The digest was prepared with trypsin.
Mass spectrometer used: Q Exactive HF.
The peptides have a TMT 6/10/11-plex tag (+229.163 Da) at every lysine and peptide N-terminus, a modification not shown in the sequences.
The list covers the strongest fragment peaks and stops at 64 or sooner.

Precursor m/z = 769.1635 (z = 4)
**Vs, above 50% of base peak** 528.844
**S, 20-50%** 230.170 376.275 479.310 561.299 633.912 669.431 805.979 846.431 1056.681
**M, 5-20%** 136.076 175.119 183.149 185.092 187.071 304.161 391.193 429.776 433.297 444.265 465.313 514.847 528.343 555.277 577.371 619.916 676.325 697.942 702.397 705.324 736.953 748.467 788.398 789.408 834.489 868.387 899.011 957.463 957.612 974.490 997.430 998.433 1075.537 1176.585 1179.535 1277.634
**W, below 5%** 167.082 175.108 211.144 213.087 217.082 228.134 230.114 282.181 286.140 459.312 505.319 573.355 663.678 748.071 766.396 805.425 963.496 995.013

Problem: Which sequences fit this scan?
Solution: VDKGVVPLAGTDGETTTQGLDGLSER
Confidence: 99%
Competing matches: nothing close

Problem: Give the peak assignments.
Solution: 175.119: y1, 183.149: internal-PL-CO, 187.071: internal-GE, 211.144: internal-PL, 217.082: internal-TD, 230.114: internal-TQ, 230.170: whole tag, 282.181: internal-PLA, 286.140: internal-GLD, 304.161: y2, 391.193: y3, 429.776: b4(2+), 444.265: b2, 479.310: b5(2+), 528.844: b6(2+), 555.277: internal-PLAGTD, 561.299: y5, 577.371: b7(2+), 633.912: b8(2+), 669.431: b9(2+), 676.325: y6, 697.942: b10(2+), 748.467: b11(2+), 789.408: y7, 805.979: b12(2+), 834.489: b13(2+), 846.431: y8, 899.011: b14(2+), 957.463: y9-NH3, 957.612: b5, 974.490: y9, 1056.681: b6, 1075.537: y10, 1176.585: y11, 1277.634: y12

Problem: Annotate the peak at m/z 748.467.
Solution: The ion at m/z 748.467 is b11(2+), corresponding to the first 11 residues (VDKGVVPLAGT), charge 2+.

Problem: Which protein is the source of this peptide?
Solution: Fructose-bisphosphate aldolase (ALDOC, A0A3Q2LD29), residues 109 to 134; number of other genes with the same peptide: 1.

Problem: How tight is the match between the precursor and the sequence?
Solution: The m/z should be 769.1659 in theory, so the error is -3.1 ppm.

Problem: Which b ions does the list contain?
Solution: b2, b4, b5, b6, b7, b8, b9, b10, b11, b12, b13 and b14.